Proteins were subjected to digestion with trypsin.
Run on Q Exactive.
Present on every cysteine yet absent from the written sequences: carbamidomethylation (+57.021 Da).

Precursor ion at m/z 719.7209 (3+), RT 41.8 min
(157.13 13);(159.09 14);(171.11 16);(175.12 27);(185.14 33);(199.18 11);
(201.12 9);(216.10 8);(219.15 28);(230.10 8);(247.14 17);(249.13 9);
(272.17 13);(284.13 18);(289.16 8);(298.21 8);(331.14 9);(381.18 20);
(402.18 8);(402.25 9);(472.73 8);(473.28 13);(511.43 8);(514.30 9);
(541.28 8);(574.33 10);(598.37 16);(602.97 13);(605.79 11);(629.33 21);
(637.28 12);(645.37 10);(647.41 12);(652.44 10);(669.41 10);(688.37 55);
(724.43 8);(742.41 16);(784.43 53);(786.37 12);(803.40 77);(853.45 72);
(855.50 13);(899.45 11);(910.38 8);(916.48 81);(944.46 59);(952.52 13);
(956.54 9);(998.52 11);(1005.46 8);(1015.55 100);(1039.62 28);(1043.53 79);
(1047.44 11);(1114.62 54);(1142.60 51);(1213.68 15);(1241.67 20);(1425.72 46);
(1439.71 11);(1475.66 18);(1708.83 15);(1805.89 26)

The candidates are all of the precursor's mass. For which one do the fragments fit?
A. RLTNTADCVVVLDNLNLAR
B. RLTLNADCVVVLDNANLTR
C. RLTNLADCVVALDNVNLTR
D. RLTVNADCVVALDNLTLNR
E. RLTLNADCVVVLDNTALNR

E
Matched ions (b and y): 3 for A, 16 for B, 11 for C, 3 for D and 18 for E.

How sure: high, 99%
Peak identities: 175.12 is y1 | 216.10 is internal NT | 289.16 is y2 | 298.21 is internal VVV | 402.25 is y3 | 472.73 is b8++ | 473.28 is y4 | 574.33 is y5 | 598.37 is b5 | 669.41 is b6 | 688.37 is y6 | 784.43 is b7 | 786.37 is y7-NH3 | 803.40 is y7 | 899.45 is y8-NH3 | 916.48 is y8 | 944.46 is b8 | 998.52 is y9-NH3 | 1015.55 is y9 | 1043.53 is b9 | 1114.62 is y10 | 1142.60 is b10 | 1213.68 is a11 | 1241.67 is b11